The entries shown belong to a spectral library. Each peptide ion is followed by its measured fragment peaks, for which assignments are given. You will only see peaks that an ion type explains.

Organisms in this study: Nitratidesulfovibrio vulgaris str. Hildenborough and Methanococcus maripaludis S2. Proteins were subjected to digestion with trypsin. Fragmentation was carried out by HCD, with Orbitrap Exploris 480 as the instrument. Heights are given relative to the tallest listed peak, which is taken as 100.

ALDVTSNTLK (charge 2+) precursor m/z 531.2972
1. 129.103 = 17 (y1-H2O)
2. 130.087 = 5 (y1-NH3)
3. 147.113 = 11 (y1)
4. 157.134 = 76 (a2)
5. 185.129 = 32 (b2)
6. 187.108 = 8 (internal DV-CO)
7. 201.124 = 3 (internal VT)
8. 215.103 = 2 (internal DV)
9. 229.119 = 6 (internal LD)
10. 242.186 = 1 (y2-H2O)
11. 260.198 = 6 (y2)
12. 285.120 = 2 (internal TSN-H2O)
13. 300.156 = 34 (b3)
14. 303.133 = 2 (internal TSN)
15. 361.246 = 4 (y3)
16. 404.179 = 4 (internal TSNT)
17. 458.262 = 2 (y4-NH3)
18. 475.287 = 3 (y4)
19. 562.321 = 18 (y5)
20. 663.369 = 54 (y6)
21. 744.430 = 2 (y7-H2O)
22. 762.438 = 28 (y7)
23. 859.462 = 7 (y8-H2O)
24. 877.465 = 100 (y8)
Posterior probability: 99%

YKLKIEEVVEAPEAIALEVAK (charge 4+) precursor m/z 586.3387
1. 102.055 = 7 (E immonium)
2. 129.102 = 14 (y1-H2O)
3. 136.076 = 8 (Y immonium)
4. 147.113 = 6 (y1)
5. 157.134 = 16 (internal AI-CO)
6. 169.097 = 3 (internal AP)
7. 185.129 = 11 (internal AI)
8. 199.108 = 10 (internal PE-CO)
9. 199.144 = 3 (internal VV)
10. 201.124 = 5 (y2-NH3)
11. 218.151 = 12 (y2)
12. 227.103 = 35 (internal PE)
13. 229.119 = 9 (internal EV)
14. 243.134 = 4 (internal IE)
15. 280.130 = 3 (internal EAP-H2O)
16. 292.166 = 6 (b2)
17. 298.140 = 30 (internal EAP)
18. 300.155 = 6 (internal VEA)
19. 314.171 = 9 (internal EAI)
20. 317.219 = 12 (y3)
21. 342.203 = 3 (internal LEV)
22. 372.236 = 6 (y7++)
23. 413.240 = 8 (internal ALEV)
24. 428.253 = 3 (y4-H2O)
25. 446.262 = 17 (y4)
26. 502.297 = 10 (b8++)
27. 511.798 = 7 (y10-H2O++)
28. 520.804 = 19 (y10++)
29. 551.831 = 13 (b9++)
30. 559.346 = 40 (y5)
31. 616.352 = 32 (b10++)
32. 630.383 = 100 (y6)
33. 642.865 = 6 (b11-H2O++)
34. 646.431 = 3 (b5)
35. 651.870 = 63 (b11++)
36. 700.396 = 7 (b12++)
37. 743.468 = 33 (y7)
38. 764.919 = 21 (b13++)
39. 775.475 = 3 (b6)
40. 800.437 = 19 (b14++)
41. 814.505 = 30 (y8)
42. 904.515 = 6 (b7)
43. 925.539 = 5 (y9-H2O)
44. 940.535 = 3 (b17-NH3++)
45. 943.551 = 12 (y9)
46. 1003.584 = 18 (b8)
47. 1040.607 = 3 (y10)
48. 1102.653 = 9 (b9)
49. 1231.696 = 9 (b10)
50. 1302.733 = 25 (b11)
Posterior probability: 99%

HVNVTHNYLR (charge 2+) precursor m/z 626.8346
1. 110.072 = 39 (H immonium)
2. 175.120 = 7 (y1)
3. 186.124 = 1 (internal VN-CO)
4. 209.141 = 50 (a2)
5. 214.119 = 2 (internal VN)
6. 237.135 = 41 (b2)
7. 288.203 = 1 (y2)
8. 333.168 = 9 (b3-H2O)
9. 351.179 = 5 (b3)
10. 401.704 = 1 (b7++)
11. 402.211 = 1 (y6++)
12. 422.252 = 3 (a4)
13. 450.248 = 5 (b4)
14. 451.266 = 2 (y3)
15. 483.235 = 2 (b8++)
16. 508.769 = 5 (y8++)
17. 533.285 = 2 (b5-H2O)
18. 548.286 = 1 (y4-NH3)
19. 551.297 = 2 (b5)
20. 558.304 = 12 (y9++)
21. 565.311 = 4 (y4)
22. 617.829 = 5 (precursor-H2O++)
23. 618.322 = 8 (precursor-NH3++)
24. 688.357 = 1 (b6)
25. 702.371 = 10 (y5)
26. 786.390 = 1 (y6-NH3)
27. 803.419 = 23 (y6)
28. 902.488 = 13 (y7)
29. 965.463 = 1 (b8)
30. 998.529 = 1 (y8-H2O)
31. 999.508 = 6 (y8-NH3)
32. 1016.531 = 100 (y8)
33. 1078.540 = 2 (b9)
34. 1098.574 = 1 (y9-NH3)
35. 1115.600 = 23 (y9)
Posterior probability: 99%

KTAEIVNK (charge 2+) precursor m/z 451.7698
1. 101.108 = 5 (a1)
2. 129.102 = 100 (y1-H2O)
3. 130.087 = 9 (y1-NH3)
4. 147.113 = 18 (y1)
5. 212.141 = 3 (b2-H2O)
6. 213.124 = 3 (b2-NH3)
7. 230.151 = 5 (b2)
8. 243.147 = 4 (y2-H2O)
9. 244.130 = 7 (y2-NH3)
10. 261.156 = 27 (y2)
11. 302.135 = 11 (internal TAE)
12. 314.172 = 6 (internal AEI)
13. 360.225 = 16 (y3)
14. 413.201 = 3 (b4-NH3)
15. 415.220 = 11 (internal TAEI)
16. 430.233 = 4 (b4)
17. 442.767 = 18 (precursor-H2O++)
18. 443.260 = 29 (precursor-NH3++)
19. 473.308 = 11 (y4)
20. 515.317 = 4 (a5)
21. 525.301 = 4 (b5-H2O)
22. 526.289 = 4 (b5-NH3)
23. 543.315 = 11 (b5)
24. 602.351 = 9 (y5)
25. 614.387 = 3 (a6)
26. 624.373 = 2 (b6-H2O)
27. 642.384 = 12 (b6)
28. 673.389 = 39 (y6)
29. 739.399 = 4 (b7-NH3)
30. 756.429 = 11 (b7)
31. 757.416 = 8 (y7-NH3)
32. 774.438 = 67 (y7)
Posterior probability: 99%

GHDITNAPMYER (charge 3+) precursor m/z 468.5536
1. 102.056 = 3 (E immonium)
2. 104.053 = 5 (M immonium)
3. 110.072 = 8 (H immonium)
4. 136.076 = 9 (Y immonium)
5. 158.093 = 6 (y1-NH3)
6. 175.120 = 19 (y1)
7. 186.089 = 2 (internal NA)
8. 195.089 = 10 (b2)
9. 198.088 = 3 (internal TN-H2O)
10. 201.107 = 10 (internal PM-CO)
11. 216.099 = 3 (internal TN)
12. 229.100 = 6 (internal PM)
13. 253.096 = 3 (internal HD)
14. 287.137 = 3 (y2-NH3)
15. 292.105 = 3 (b3-H2O)
16. 293.112 = 2 (internal YE)
17. 304.163 = 5 (y2)
18. 310.116 = 21 (b3)
19. 310.644 = 4 (b6-H2O++)
20. 346.657 = 3 (b7-NH3++)
21. 348.164 = 42 (y5++)
22. 355.165 = 3 (b7++)
23. 395.205 = 5 (a4)
24. 423.201 = 13 (b4)
25. 449.215 = 5 (y3-H2O)
26. 450.204 = 6 (y3-NH3)
27. 506.238 = 16 (b5-H2O)
28. 524.249 = 9 (b5)
29. 581.241 = 3 (y4-NH3)
30. 598.268 = 59 (y4)
31. 610.294 = 3 (a6)
32. 620.282 = 12 (b6-H2O)
33. 638.293 = 26 (b6)
34. 678.297 = 4 (y5-NH3)
35. 681.338 = 3 (a7)
36. 691.317 = 3 (b7-H2O)
37. 692.305 = 12 (b7-NH3)
38. 695.321 = 100 (y5)
39. 709.331 = 16 (b7)
40. 766.360 = 4 (y6)
Posterior probability: 99%